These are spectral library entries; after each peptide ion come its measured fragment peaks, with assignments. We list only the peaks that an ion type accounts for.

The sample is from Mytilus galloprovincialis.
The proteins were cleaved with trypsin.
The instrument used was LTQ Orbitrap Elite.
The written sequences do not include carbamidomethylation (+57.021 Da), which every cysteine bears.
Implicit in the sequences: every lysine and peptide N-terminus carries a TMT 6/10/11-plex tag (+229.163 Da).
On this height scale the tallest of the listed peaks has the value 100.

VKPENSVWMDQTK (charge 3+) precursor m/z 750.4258
159.092   35 [imm(W)] / 230.171   100 [intact tag] / 301.243   11 [a1] / 329.240   12 [b1] / 376.276   18 [y1]
477.324   22 [y2] / 557.337   15 [b6^2] / 605.381   14 [y3] / 686.496   16 [b2] / 720.411   26 [y4]
851.453   20 [y5] / 1026.631   17 [b5] / 1037.522   16 [y6] / 1113.658   15 [b6]
Confidence in the match: 99%

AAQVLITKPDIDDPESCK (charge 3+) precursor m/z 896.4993
230.170   100 [intact tag] / 273.212   12 [a1] / 301.206   18 [b1] / 344.248   8 [a2] / 372.243   17 [b2]
376.274   12 [y1] / 472.307   9 [a3] / 500.302   33 [b3] / 536.304   8 [y2] / 556.224   5 [internal-PDIDD]
571.375   7 [a4] / 599.370   32 [b4] / 623.336   13 [y3] / 712.453   34 [b5] / 752.381   5 [y4]
825.536   13 [b6] / 849.431   58 [y5] / 926.584   9 [b7] / 964.459   10 [y6] / 1283.842   6 [b8]
1404.648   14 [y10] / 1495.920   10 [b10]
Confidence in the match: 99%

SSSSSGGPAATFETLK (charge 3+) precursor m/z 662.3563
120.080   17 [imm(F)] / 141.102   6 [internal-PA-28] / 169.096   4 [internal-PA] / 221.128   9 [internal-TF-28] / 230.169   41 [intact tag]
240.135   3 [internal-PAA] / 249.123   4 [internal-TF] / 317.202   4 [b1] / 376.275   34 [y1] / 404.234   3 [b2]
489.359   17 [y2] / 491.266   6 [b3] / 550.301   4 [a4] / 578.297   6 [b4] / 590.407   23 [y3]
665.327   5 [b5] / 701.440   5 [y4-18] / 704.340   5 [b6-18] / 719.449   18 [y4] / 722.351   14 [b6]
751.377   10 [a7] / 761.362   3 [b7-18] / 779.372   100 [b7] / 866.516   8 [y5] / 919.468   12 [a9]
947.460   13 [b9] / 967.564   5 [y6] / 1018.501   6 [b10]
Confidence in the match: 99%

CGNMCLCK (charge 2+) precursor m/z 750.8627
230.170   100 [intact tag] / 362.205   23 [a1] / 376.276   14 [y1] / 390.200   16 [b1] / 447.221   6 [b2]
533.269   13 [a3] / 536.304   28 [y2] / 561.264   35 [b3] / 649.388   10 [y3] / 664.311   12 [a4]
692.306   13 [b4] / 809.418   12 [y4] / 824.338   24 [a5] / 852.334   25 [b5] / 937.419   9 [a6]
940.455   8 [y5] / 965.413   5 [b6] / 1111.514   7 [y7]
Confidence in the match: 99%